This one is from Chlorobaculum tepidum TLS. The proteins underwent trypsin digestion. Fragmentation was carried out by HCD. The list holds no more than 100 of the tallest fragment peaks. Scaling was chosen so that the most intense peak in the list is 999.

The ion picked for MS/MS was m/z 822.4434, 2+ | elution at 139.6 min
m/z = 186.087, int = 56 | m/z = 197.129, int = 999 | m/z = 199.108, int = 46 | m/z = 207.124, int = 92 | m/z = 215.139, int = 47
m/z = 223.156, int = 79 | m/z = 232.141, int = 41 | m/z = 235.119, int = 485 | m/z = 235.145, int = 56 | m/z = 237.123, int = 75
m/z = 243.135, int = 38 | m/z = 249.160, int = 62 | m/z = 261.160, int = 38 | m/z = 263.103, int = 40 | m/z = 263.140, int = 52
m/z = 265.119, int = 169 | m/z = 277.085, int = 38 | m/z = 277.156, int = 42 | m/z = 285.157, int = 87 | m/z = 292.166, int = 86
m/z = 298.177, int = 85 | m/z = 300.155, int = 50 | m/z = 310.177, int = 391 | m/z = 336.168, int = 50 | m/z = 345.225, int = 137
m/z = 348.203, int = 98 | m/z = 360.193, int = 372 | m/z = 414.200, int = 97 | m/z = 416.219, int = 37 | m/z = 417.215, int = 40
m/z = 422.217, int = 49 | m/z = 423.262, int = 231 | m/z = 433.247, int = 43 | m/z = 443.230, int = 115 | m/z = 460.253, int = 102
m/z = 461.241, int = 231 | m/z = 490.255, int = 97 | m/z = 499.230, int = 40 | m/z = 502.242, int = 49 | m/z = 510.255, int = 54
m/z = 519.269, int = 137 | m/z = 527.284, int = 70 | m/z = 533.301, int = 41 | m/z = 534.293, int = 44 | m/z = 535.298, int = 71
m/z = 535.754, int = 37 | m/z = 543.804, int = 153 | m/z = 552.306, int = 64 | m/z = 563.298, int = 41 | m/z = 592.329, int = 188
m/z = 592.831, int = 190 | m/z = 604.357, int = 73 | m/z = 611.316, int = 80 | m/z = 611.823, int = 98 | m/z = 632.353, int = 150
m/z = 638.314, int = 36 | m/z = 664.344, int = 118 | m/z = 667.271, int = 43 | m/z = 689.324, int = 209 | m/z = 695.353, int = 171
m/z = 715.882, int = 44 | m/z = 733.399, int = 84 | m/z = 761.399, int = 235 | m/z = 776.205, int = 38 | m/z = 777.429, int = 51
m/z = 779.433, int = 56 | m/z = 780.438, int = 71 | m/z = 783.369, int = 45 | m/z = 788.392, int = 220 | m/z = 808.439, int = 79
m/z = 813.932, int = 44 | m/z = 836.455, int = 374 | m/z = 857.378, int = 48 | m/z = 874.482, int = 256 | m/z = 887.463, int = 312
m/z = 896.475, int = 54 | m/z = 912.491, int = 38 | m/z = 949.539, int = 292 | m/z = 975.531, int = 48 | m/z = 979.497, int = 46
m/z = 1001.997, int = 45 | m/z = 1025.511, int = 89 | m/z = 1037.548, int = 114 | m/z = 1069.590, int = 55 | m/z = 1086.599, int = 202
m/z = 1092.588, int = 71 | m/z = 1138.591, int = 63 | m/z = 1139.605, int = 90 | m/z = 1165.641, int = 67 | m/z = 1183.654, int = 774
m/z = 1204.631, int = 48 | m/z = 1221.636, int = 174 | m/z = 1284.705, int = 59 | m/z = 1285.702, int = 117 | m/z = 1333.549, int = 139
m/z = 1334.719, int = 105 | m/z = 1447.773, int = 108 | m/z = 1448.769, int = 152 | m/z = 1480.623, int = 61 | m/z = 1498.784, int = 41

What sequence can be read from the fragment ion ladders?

The precursor's neutral mass is 1642.872 Da, given m/z 822.4434 and charge 2+.

y ions: C-terminus first, starting mass water plus a proton (19.018):
y2 310.177: +291.159 = a gap that may be K + Y (this step gives no order)
y3 423.262: +113.085 = L/I
y4 552.306: +129.044 = E
y6 779.433: +227.127 = a gap that may be A + R, or L/I + N, or Q + V (this step gives no order)
y7 836.455: +57.022 = G
y8 949.539: +113.084 = L/I
y9 1086.599: +137.060 = H
y10 1183.654: +97.055 = P
y11 1284.705: +101.051 = T
y12 1447.773: +163.068 = Y
From the last y ion to the intact peptide (MH+): 196.11 = a gap that may be P + V (this step gives no order)

Starting from a proton (1.007), the b series reads from the N-terminus:
b2 197.129: +196.122 = a gap that may be P + V (this step gives no order)
b3 360.193: +163.064 = Y
b4 461.241: +101.048 = T
b6 695.353: +234.112 = a gap that may be A + Y, or F + S, or H + P (this step gives no order)
b7 808.439: +113.086 = L/I
b9 979.497: +171.058 = a gap that may be G + N (this step gives no order)
b10 1092.588: +113.091 = L/I
b11 1221.636: +129.048 = E
b12 1334.719: +113.083 = L/I
From the last b ion to the whole peptide (MH+ - H2O): 291.15 = a gap that may be K + Y (this step gives no order)

Given the precursor mass, the b ion at 979.497 and the y ion at 779.433 break bonds that are 114.04 apart: N

That gives [gap 196.122]YTPHLGNLEL[gap 291.159]; these steps do not settle the rest. Any L could be I.

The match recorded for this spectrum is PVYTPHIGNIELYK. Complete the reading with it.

Gap 196.122 -> PV (196.121)
Gap 291.159 -> YK (291.158)
Peptide mass: 1642.872 Da (calculated).

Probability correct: 0.99
Marked peaks: 310.177 -> y2, 423.262 -> y3, 552.306 -> y4, 779.433 -> y6, 836.455 -> y7, 949.539 -> y8, 1086.599 -> y9, 543.804 -> y9²⁺, 1183.654 -> y10, 592.329 -> y10²⁺, 1284.705 -> y11, 1447.773 -> y12, 197.129 -> b2, 360.193 -> b3, 461.241 -> b4, 695.353 -> b6, 808.439 -> b7, 979.497 -> b9, 490.255 -> b9²⁺, 1092.588 -> b10, 1221.636 -> b11, 611.316 -> b11²⁺, 1334.719 -> b12, 292.166 -> y2-H2O, 534.293 -> y4-H2O, 1165.641 -> y10-H2O, 443.230 -> b4-H2O, 433.247 -> a4, 780.438 -> a7, 813.932 -> precursor-NH3²⁺, 199.108 -> internal-TP, 207.124 -> internal-PH-CO, 215.139 -> internal-IE-CO, 235.119 -> internal-PH, 235.145 -> internal-VY-CO, 237.123 -> internal-YT-CO, 243.135 -> internal-IE, 249.160 -> internal-LY-CO, 263.140 -> internal-VY, 265.119 -> internal-YT, 277.156 -> internal-LY, 285.157 -> internal-IGN, 336.168 -> internal-TPH, 348.203 -> internal-PHI, 414.200 -> internal-GNIE, 422.217 -> internal-HIGN, 499.230 -> internal-YTPH, 519.269 -> internal-PHIGN, 632.353 -> internal-PHIGNI, 592.831 -> y10²⁺ iso1, 611.823 -> b11²⁺ iso1, 1448.769 -> y12 iso1